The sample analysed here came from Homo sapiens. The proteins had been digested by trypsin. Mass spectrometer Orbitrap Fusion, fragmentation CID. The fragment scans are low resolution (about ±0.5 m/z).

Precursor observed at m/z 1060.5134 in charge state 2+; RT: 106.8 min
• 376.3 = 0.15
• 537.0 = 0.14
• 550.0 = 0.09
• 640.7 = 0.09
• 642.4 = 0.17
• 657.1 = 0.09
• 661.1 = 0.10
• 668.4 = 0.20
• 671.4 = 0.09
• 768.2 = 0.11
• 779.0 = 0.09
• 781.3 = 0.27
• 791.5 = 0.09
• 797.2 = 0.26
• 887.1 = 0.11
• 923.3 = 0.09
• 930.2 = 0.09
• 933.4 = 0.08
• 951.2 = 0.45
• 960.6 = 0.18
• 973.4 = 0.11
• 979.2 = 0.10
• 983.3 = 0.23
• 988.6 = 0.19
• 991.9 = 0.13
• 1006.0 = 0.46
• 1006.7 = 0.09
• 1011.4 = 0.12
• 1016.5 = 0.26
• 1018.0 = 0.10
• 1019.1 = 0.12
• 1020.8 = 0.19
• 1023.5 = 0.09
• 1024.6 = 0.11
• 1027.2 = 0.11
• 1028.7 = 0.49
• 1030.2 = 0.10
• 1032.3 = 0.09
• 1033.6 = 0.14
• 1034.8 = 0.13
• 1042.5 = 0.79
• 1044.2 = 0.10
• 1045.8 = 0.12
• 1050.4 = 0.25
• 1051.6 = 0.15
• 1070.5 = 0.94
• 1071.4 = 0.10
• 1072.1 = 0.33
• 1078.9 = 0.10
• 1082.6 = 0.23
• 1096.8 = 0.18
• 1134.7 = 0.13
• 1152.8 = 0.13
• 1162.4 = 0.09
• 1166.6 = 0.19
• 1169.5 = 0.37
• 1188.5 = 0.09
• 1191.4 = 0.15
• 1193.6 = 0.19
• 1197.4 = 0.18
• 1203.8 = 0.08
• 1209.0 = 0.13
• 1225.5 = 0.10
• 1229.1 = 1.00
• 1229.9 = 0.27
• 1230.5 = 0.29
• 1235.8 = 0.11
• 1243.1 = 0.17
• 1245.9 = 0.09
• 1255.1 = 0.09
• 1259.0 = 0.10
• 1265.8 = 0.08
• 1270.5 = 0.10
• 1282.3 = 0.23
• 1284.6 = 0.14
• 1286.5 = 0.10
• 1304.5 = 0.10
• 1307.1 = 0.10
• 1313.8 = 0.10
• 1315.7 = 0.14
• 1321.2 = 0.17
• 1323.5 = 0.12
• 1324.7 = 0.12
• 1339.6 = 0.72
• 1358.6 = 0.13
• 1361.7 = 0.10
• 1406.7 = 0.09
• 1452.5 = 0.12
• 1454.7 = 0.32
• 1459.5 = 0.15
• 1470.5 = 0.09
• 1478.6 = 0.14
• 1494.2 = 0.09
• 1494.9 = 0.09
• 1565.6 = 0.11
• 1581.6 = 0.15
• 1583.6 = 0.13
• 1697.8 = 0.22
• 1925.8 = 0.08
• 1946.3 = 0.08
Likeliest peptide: GHDLNEDGLVSWEEYK[TMT6plex] (firm, 99%)
Mods: a TMT 6/10/11-plex tag on K16
Calculated monoisotopic mass: 2119.0061 Da
Bond coverage: 11 of 15
Organism: Homo sapiens
Fragment assignments:
  376.3 y1
  668.4 y3
  1070.5 y6
  1169.5 y7
  1339.6 y9
  1454.7 y10
  1583.6 y11
  1697.8 y12
  1925.8 y14
  537.0 b5
  781.3 b7
  951.2 b9
  1050.4 b10
  1323.5 b12
  1452.5 b13
  1581.6 b14
  933.4 b9-H2O
  923.3 a9
  1071.4 y6 iso1